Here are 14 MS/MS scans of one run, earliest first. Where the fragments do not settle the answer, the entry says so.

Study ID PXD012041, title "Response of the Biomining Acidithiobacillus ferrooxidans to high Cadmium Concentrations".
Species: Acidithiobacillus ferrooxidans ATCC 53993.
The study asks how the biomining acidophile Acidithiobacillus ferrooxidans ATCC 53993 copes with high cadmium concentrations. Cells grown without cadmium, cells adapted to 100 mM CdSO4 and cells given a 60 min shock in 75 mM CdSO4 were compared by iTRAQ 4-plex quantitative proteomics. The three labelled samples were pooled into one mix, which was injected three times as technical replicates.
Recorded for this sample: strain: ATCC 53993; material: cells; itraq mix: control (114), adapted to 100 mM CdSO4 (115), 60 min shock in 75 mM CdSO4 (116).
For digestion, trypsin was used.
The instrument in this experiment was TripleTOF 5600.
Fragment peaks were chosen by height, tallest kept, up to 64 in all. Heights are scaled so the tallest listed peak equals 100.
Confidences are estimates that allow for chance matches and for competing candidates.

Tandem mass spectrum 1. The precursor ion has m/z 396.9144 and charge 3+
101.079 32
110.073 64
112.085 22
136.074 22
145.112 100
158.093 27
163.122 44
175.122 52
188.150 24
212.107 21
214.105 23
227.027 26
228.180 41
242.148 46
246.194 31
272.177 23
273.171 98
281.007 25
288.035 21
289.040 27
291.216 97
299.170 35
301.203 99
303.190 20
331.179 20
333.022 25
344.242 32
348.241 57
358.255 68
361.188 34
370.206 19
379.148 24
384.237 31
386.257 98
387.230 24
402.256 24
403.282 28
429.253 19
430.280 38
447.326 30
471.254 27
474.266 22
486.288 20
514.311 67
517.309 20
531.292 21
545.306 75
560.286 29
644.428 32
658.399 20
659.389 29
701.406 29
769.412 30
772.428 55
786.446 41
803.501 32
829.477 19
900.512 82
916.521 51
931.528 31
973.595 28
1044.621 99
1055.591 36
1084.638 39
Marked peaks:
- 291.22: y1 +K[+144.1021]
- 447.33: y2 +R
- 803.50: y5 +QLD
- 402.26: y5++
- 973.60: y7 +GI
- 273.17: b2 +[+144.1021]-AG
- 386.26: b3 +I
- 514.31: b4 +Q
- 545.31: y3-NH3
- 658.40: y4-NH3
- 786.45: y5-NH3
- 188.15: a1
- 358.26: a3
- 145.11: whole tag
Proposed peptide: [+144.1021]-AGIQLDRK[+144.1021]
Conf.: tentative, 50%
Competing matches: another sequence or form (tentative, 50%)

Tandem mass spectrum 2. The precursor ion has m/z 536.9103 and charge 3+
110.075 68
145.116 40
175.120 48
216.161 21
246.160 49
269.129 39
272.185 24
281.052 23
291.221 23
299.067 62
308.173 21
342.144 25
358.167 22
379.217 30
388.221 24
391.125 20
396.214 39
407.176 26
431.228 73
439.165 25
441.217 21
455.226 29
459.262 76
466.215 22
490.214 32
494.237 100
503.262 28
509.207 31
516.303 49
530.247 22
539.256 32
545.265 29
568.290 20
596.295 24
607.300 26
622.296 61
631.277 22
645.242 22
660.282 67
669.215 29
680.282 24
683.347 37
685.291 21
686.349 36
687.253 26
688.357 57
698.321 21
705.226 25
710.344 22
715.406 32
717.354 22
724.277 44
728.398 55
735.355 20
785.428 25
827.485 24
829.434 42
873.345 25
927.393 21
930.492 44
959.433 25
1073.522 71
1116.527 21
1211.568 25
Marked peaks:
- 175.12: y1 +R
- 459.26: y4 +GNL
- 683.35: y6 +SH
- 724.28: b5
- 660.28: b5-CH4SO
Proposed peptide: [+144.1021]-GM[+15.9949]MEDMASHGNLR
Conf.: doubtful, 15%
Competing matches: [+144.1021]-GMM[+15.9949]EDMASHGNLR (doubtful, 15%); another sequence or form (leaning, 70%)
Too few site-determining ions to place the modification firmly.

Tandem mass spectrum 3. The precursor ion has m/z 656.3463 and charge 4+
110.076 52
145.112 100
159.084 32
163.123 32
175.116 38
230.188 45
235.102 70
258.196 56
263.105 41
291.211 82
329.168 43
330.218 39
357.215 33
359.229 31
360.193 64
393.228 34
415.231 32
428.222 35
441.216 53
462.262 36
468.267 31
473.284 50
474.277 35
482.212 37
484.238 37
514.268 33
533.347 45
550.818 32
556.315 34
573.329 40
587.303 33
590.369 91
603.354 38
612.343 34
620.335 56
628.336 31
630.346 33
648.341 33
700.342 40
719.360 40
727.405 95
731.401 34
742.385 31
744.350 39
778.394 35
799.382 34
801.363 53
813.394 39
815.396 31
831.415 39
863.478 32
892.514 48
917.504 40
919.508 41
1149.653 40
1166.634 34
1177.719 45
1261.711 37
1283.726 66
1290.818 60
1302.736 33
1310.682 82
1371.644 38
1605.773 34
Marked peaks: nothing assigned
Proposed peptide: unknown

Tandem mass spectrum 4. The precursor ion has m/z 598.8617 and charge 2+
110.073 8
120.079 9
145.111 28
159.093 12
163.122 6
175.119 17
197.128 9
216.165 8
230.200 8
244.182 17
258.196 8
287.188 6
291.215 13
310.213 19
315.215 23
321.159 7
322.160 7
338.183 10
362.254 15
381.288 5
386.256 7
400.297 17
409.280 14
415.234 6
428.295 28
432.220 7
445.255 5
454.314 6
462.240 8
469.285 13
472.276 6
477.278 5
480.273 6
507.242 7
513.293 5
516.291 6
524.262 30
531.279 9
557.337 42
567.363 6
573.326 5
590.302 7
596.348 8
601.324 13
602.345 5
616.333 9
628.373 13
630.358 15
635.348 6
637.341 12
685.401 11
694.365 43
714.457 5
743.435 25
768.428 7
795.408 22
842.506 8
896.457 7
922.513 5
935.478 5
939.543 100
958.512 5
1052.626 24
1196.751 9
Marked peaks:
- 175.12: y1 +R
- 432.22: y4 +AAD
- 531.28: y5 +V
- 630.36: y6 +V
- 743.44: y7 +L
- 842.51: y8 +V
- 258.20: b1 +[+144.1021]-L
- 454.31: b3 +PV
- 230.20: a1
- 1196.75: precursor
- 145.11: whole tag
Proposed peptide: [+144.1021]-LPVLVVAADR
Conf.: leaning, 80%
Competing matches: another sequence or form (doubtful, 20%)

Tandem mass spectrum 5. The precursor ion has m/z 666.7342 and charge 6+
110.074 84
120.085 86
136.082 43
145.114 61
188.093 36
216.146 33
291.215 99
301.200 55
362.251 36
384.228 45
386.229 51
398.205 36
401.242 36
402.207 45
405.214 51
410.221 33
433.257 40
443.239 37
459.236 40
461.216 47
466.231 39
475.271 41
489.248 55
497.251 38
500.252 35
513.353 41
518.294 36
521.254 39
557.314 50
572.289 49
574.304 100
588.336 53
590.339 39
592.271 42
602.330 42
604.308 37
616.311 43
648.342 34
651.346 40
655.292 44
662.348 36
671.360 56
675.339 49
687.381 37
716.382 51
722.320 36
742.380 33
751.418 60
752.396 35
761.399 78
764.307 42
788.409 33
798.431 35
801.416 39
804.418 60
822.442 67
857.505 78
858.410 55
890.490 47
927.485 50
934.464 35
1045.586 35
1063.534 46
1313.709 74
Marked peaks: nothing assigned
Proposed peptide: unassigned

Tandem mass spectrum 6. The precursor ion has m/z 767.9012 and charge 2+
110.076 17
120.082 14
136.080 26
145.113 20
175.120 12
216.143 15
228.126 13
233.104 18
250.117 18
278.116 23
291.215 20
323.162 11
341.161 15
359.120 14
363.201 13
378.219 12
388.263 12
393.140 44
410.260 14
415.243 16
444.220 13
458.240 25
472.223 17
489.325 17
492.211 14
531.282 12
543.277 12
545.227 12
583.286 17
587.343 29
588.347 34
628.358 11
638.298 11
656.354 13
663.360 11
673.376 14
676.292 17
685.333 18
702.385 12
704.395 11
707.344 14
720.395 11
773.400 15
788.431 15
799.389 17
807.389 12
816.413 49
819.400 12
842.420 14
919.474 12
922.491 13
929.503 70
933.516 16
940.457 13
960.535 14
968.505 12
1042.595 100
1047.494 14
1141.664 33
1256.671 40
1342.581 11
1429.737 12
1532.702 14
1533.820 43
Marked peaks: nothing assigned
Proposed peptide: no peptide assigned

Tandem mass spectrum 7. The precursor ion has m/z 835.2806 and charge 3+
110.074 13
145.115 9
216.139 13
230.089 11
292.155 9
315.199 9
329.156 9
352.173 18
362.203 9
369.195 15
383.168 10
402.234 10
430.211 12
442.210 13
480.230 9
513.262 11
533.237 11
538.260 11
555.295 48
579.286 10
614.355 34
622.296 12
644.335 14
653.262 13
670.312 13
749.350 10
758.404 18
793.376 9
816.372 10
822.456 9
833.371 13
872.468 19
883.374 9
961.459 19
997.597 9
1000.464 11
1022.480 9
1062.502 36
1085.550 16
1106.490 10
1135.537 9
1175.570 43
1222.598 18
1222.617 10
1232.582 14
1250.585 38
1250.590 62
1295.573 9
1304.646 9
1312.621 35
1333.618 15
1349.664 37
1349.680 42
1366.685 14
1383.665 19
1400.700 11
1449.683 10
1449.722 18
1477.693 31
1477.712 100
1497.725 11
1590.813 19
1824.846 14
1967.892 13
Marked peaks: nothing assigned
Proposed peptide: none found

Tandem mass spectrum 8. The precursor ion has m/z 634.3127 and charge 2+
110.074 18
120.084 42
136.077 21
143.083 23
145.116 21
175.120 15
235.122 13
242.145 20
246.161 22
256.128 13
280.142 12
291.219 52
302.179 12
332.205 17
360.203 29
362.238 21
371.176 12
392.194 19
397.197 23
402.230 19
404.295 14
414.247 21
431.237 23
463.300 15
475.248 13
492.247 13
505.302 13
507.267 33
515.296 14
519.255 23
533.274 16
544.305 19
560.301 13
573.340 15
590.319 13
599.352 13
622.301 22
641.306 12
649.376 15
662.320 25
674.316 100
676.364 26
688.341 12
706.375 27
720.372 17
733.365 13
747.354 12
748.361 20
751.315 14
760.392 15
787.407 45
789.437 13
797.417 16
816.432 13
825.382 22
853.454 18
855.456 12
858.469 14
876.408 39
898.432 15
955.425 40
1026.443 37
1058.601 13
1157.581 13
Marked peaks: nothing assigned
Proposed peptide: not identified

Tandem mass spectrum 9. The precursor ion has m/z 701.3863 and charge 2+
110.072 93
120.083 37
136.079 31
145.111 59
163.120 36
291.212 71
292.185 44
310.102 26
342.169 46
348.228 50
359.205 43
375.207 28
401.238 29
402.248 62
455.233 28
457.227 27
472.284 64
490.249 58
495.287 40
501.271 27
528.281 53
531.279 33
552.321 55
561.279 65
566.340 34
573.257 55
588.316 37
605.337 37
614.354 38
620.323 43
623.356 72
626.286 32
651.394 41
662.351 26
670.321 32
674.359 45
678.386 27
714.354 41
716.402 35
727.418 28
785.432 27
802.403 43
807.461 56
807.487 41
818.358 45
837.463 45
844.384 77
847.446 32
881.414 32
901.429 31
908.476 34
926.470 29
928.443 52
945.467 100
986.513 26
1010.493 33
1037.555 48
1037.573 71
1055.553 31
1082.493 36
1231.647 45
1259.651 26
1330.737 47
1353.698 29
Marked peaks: nothing assigned
Proposed peptide: no reliable match

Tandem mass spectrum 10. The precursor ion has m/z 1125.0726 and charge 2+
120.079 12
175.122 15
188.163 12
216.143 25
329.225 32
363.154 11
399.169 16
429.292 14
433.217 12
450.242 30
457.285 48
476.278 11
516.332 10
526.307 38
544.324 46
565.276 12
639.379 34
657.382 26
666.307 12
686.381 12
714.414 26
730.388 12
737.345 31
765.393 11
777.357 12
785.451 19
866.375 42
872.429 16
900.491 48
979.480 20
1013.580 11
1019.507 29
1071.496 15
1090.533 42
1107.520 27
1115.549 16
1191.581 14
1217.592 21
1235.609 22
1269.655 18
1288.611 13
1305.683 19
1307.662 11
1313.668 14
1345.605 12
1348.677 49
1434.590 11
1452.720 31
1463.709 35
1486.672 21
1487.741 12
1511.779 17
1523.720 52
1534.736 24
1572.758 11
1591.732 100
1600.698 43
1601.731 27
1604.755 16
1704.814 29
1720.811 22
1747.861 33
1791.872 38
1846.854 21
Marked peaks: nothing assigned
Proposed peptide: no reliable match

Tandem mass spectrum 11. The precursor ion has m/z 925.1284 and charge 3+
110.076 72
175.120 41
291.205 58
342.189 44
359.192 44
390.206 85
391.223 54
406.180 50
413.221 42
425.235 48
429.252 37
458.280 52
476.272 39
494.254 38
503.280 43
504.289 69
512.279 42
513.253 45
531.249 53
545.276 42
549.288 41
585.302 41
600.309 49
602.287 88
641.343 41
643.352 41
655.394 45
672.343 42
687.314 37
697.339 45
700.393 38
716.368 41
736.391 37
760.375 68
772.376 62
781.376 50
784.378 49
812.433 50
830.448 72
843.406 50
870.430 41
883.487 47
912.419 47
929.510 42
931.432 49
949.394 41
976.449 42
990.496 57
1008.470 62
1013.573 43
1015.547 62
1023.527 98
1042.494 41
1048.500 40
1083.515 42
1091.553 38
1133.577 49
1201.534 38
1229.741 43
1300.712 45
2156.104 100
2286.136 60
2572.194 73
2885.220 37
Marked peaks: nothing assigned
Proposed peptide: unassigned

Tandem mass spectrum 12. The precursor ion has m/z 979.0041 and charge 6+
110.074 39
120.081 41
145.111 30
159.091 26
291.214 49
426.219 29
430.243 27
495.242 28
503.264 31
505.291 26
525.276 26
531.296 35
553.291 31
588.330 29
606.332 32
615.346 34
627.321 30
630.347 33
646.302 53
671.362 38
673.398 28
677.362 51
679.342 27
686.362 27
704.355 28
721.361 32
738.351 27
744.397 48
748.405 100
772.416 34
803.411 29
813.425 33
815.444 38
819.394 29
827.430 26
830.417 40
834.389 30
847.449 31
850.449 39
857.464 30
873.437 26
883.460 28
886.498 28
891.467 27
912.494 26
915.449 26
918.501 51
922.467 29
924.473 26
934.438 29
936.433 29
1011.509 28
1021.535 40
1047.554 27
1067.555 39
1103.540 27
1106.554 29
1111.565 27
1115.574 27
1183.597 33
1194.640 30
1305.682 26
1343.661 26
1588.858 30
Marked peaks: nothing assigned
Proposed peptide: unassigned

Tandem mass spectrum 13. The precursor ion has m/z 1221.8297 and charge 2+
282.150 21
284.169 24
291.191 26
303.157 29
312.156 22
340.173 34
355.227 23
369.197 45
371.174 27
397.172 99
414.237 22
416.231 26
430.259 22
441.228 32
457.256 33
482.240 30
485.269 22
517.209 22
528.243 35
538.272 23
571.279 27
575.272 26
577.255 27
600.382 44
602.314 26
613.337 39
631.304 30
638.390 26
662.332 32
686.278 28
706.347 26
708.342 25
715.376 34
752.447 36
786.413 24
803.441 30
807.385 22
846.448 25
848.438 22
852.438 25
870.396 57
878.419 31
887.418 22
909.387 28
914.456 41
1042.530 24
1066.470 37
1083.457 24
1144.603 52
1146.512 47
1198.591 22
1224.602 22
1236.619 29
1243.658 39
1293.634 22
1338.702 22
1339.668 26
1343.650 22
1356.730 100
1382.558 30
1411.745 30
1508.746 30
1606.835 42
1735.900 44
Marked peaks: nothing assigned
Proposed peptide: none found

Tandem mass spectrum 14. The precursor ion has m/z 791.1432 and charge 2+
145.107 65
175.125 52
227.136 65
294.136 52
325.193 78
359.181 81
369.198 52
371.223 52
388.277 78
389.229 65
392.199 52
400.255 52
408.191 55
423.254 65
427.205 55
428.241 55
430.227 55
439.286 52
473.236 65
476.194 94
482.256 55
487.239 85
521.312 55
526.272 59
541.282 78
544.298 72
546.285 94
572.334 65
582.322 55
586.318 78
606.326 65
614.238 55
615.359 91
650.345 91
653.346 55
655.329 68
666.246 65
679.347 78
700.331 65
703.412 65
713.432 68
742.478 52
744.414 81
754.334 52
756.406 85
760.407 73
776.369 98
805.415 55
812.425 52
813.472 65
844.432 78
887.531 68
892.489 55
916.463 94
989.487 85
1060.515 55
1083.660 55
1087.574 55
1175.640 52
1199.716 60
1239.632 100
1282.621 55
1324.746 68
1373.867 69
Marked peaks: nothing assigned
Proposed peptide: no peptide assigned